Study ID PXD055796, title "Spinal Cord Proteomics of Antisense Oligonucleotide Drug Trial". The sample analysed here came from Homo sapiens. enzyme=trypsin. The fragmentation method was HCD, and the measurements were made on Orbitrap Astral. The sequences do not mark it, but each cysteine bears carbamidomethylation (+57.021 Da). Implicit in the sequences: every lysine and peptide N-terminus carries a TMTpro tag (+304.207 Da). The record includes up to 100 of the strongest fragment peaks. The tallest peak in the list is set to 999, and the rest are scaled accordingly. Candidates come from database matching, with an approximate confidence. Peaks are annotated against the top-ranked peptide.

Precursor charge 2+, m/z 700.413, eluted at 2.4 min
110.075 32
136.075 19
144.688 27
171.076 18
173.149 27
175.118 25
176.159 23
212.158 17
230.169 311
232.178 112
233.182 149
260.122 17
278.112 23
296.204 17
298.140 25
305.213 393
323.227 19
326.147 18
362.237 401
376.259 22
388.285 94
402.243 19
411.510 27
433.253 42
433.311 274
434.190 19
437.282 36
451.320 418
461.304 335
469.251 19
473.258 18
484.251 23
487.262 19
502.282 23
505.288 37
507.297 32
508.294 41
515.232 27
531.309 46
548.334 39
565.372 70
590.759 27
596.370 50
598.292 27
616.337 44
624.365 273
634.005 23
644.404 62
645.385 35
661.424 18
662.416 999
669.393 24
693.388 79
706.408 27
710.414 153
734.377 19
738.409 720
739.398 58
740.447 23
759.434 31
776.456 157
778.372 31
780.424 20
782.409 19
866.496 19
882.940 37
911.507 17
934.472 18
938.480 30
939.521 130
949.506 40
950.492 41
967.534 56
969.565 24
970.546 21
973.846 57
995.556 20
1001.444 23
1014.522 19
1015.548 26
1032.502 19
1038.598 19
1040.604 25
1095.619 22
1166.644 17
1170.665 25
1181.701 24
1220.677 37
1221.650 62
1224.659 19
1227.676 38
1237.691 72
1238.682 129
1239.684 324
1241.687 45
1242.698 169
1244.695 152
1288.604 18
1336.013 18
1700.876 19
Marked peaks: 136.075 [immonium Y], 278.112 [int. YN], 305.213 [intact tag], 326.147 [int. NPN], 362.237 [b(1)], 433.311 [a(2)], 451.320 [y(1)], 461.304 [b(2)], 548.334 [y(2)-NH3], 565.372 [y(2)], 596.370 [a(3)], 624.365 [b(3)], 644.404 [y(3)-H2O], 645.385 [y(3)-NH3], 662.416 [y(3)], 710.414 [a(4)], 738.409 [b(4)], 759.434 [y(4)-NH3], 776.456 [y(4)], 939.521 [y(5)], 949.506 [b(6)], 1038.598 [y(6)]
Hits:
* GVYNPNK (confidence 99%)
PTMs: only the fixed ones
Formula: C51[13C]14H104N12[15N]4O17
Theoretical neutral mass: 1398.8116 Da
Cleavages seen: 6 of 6
Protein: Malate dehydrogenase, mitochondrial (MDH2, P40926)
Protein's organism: Homo sapiens
Order not shown by the fragments: none